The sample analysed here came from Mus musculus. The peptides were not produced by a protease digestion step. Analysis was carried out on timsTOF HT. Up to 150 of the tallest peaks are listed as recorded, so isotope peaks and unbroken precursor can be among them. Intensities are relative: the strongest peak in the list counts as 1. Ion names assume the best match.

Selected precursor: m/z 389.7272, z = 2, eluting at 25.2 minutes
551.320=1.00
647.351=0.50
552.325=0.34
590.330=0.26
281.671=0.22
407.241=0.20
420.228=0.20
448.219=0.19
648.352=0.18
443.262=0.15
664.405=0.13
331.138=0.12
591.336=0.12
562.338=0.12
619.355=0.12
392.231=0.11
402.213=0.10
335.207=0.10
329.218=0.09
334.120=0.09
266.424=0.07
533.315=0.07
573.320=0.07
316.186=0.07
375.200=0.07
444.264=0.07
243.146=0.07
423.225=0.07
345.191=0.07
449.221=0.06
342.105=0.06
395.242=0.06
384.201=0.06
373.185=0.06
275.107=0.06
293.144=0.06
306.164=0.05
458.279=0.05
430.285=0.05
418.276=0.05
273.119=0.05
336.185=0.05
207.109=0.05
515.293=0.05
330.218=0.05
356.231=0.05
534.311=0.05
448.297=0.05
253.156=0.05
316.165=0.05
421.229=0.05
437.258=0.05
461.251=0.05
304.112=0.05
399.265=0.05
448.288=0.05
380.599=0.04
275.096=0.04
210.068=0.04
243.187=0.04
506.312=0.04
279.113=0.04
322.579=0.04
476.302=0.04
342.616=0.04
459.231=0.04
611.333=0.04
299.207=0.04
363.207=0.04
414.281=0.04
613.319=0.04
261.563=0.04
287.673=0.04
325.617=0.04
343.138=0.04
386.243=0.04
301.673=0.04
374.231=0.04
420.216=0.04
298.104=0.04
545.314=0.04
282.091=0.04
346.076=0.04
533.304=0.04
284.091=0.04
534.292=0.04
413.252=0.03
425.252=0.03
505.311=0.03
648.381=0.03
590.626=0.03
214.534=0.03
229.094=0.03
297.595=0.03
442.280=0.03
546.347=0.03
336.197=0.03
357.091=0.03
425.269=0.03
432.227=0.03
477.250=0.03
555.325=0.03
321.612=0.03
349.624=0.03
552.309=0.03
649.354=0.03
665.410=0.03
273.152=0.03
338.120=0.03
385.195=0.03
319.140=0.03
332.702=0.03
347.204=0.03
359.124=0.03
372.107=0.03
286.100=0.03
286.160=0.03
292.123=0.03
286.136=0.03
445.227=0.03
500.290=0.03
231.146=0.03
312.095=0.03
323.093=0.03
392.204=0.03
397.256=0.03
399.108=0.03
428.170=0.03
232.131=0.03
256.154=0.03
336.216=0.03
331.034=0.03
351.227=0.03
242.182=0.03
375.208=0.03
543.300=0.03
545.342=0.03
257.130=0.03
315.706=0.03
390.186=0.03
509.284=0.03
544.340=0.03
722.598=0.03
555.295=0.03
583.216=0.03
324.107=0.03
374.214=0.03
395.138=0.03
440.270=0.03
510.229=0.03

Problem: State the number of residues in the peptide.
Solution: Residues: 8.

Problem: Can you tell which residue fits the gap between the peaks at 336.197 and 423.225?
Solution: Observed difference: 87.028. Matching residue: serine (S). Residue mass: 87.032.

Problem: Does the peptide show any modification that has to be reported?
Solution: No, nothing to report.

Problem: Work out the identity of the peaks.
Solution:
| m/z | ion |
|---|---|
| 336.197 | y(3) +FGL |
| 423.225 | y(4) +S |
| 551.320 | y(5) +K |
| 664.405 | y(6) +I |
| 356.231 | b(4) |
| 443.262 | b(5) +S |
| 590.330 | b(6) +F |
| 647.351 | b(7) +G |
| 533.304 | y(5)-18 |
| 534.292 | y(5)-17 |
| 425.252 | b(5)-18 |
| 562.338 | a(6) |
| 619.355 | a(7) |
| 299.207 | internal GIK |
| 329.218 | internal IKS |
| 345.191 | internal KSF-18 |
| 363.207 | internal KSF |
| 386.243 | internal GIKS |
| 420.228 | internal KSFG |
| 421.229 | internal KSFG+i |
| 444.264 | b(5)+i |
| 552.325 | y(5)+i |
| 591.336 | b(6)+i |
| 648.352 | b(7)+i |
| 649.354 | b(7)+2i |
| 665.410 | y(6)+i |

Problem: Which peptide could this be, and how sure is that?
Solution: GGIKSFGL [0.99]

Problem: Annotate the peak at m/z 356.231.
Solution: It is b(4) at m/z 356.231: the first 4 residues (GGIK), charge 1+.

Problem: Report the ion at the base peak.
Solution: m/z 551.320 represents y(5), namely the last 5 residues (KSFGL), charge 1+.

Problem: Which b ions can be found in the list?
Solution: b4, b5, b6 and b7.